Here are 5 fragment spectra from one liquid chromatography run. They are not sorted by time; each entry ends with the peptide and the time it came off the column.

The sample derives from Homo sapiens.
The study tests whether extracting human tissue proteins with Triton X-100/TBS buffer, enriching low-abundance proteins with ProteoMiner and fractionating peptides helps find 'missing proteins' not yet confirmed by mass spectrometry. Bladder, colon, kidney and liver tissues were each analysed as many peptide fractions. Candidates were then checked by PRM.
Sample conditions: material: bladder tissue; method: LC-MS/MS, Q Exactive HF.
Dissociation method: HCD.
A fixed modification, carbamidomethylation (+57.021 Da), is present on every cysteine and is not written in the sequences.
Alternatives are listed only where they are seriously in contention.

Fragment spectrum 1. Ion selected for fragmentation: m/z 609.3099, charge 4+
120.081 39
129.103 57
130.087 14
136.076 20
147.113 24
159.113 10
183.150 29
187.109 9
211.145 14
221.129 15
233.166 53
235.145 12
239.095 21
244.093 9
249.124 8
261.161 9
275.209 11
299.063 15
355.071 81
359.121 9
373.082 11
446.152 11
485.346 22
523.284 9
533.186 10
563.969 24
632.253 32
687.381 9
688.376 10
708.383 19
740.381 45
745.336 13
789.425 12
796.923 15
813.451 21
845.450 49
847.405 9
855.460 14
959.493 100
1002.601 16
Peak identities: {"y1": 147.113, "y2": 275.209, "y4": 485.346, "y8": 1002.601, "y12^2": 740.381, "y13^2": 796.923, "y14^2": 845.450, "y14^3": 563.969, "b2": 187.109, "b6": 632.253, "b7": 745.336, "y1-18": 129.103, "y1-17": 130.087, "y12-64^2": 708.383, "y14-64^2": 813.451, "a2": 159.113, "int(LP-28)": 183.150, "int(LP)": 211.145, "int(NE)": 244.093, "int(NED)": 359.121, "int(SNED)": 446.152, "imm. Y": 136.076}
Shortlist:
1. VSSNEDLPISM(+15.99)ENPYKEPLKK: almost certain, 99%
Retention time: 45.6 min

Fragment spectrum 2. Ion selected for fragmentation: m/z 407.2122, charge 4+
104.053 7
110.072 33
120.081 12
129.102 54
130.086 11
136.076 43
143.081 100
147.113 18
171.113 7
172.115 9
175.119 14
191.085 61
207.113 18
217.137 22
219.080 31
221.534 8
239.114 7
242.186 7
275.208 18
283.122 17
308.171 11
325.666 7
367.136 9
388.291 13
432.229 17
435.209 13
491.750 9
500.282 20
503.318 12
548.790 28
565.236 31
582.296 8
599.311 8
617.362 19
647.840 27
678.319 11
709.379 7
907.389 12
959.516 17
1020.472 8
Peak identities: {"y1": 147.113, "y2": 275.208, "y3": 388.291, "y4": 503.318, "y5": 617.362, "y9": 959.516, "y10^2": 548.790, "y11^2": 599.311, "y12^2": 647.840, "y12^3": 432.229, "b2": 219.080, "y1-18": 129.102, "y1-17": 130.086, "a2": 191.085, "int(TH)": 239.114, "int(IK)": 242.186, "int(HGGD)": 367.136, "int(PTHGGD)": 565.236, "imm. M": 104.053, "imm. H": 110.072}
Shortlist:
1. SMIPTHGGDINDIKK: almost certain, 99%
Retention time: 37.7 min

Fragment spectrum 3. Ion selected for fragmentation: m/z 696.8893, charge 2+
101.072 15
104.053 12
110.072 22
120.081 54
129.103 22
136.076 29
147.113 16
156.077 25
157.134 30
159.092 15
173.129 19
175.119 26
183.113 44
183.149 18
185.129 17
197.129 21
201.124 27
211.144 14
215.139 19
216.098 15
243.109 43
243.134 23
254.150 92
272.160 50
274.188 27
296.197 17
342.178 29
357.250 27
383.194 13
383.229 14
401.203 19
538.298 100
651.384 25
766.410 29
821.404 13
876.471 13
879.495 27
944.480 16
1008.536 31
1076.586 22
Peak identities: {"y1": 156.077, "y2": 243.109, "y3": 342.178, "y5": 538.298, "y6": 651.384, "y7": 766.410, "y8": 879.495, "y9": 1008.536, "b2": 201.124, "b3": 272.160, "b2-18": 183.113, "b3-18": 254.150, "a2": 173.129, "int(AI-28)": 157.134, "int(IP-28)": 183.149, "int(AI)": 185.129, "int(PV)": 197.129, "int(IP)": 211.144, "int(IE-28)": 215.139, "int(IE)": 243.134, "int(PVV)": 296.197, "int(PVVS)": 383.229, "int(SAIE)": 401.203, "imm. H": 110.072}
Shortlist:
1. LSAIEIDIPVVSH: almost certain, 99%
Retention time: 80.0 min

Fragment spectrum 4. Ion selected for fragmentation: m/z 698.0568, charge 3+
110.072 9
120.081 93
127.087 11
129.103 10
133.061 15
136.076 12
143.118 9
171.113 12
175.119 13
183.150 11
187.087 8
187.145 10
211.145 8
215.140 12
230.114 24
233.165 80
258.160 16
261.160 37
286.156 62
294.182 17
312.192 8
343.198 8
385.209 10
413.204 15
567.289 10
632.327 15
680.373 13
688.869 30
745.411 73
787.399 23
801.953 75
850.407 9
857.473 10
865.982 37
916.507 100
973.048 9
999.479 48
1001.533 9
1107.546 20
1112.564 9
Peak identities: {"y1": 175.119, "y5": 567.289, "y6": 680.373, "y11": 1107.546, "y12^2": 632.327, "y13^2": 688.869, "y14^2": 745.411, "y15^2": 801.953, "y16^2": 865.982, "y17^2": 916.507, "y18^2": 973.048, "b2": 261.160, "y16-17^2": 857.473, "a2": 233.165, "int(LT-28)": 187.145, "int(LT)": 215.140, "int(TQ)": 230.114, "int(LTQ)": 343.198, "imm. F": 120.081}
Shortlist:
1. FLTQILLRPGASDLTGSFR: almost certain, 99%
Retention time: 87.8 min

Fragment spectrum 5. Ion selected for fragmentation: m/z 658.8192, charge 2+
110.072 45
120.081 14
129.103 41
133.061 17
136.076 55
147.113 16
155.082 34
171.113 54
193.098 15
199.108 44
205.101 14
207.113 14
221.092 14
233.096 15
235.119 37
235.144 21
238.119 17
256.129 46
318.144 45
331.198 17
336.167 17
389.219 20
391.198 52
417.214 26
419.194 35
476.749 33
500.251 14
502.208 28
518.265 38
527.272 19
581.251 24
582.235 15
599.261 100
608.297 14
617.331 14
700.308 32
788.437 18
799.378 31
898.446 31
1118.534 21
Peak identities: {"y1": 133.061, "y4": 502.208, "y5": 599.261, "y6": 700.308, "y7": 799.378, "y8": 898.446, "y10": 1118.534, "y11^2": 608.297, "b2": 199.108, "b3": 256.129, "b4": 419.194, "b5": 518.265, "b6": 617.331, "b9^2": 476.749, "b10^2": 527.272, "y5-18": 581.251, "y5-17": 582.235, "b3-18": 238.119, "b5-18": 500.251, "a2": 171.113, "a4": 391.198, "int(PG)": 155.082, "int(GY-28)": 193.098, "int(TM-28)": 205.101, "int(GY)": 221.092, "int(TM)": 233.096, "int(PH)": 235.119, "int(PGY)": 318.144, "int(TPH)": 336.167, "int(PGYV)": 417.214, "imm. H": 110.072, "imm. Y": 136.076}
Shortlist:
1. TPGYVVTPHTMN: almost certain, 99%
Retention time: 40.8 min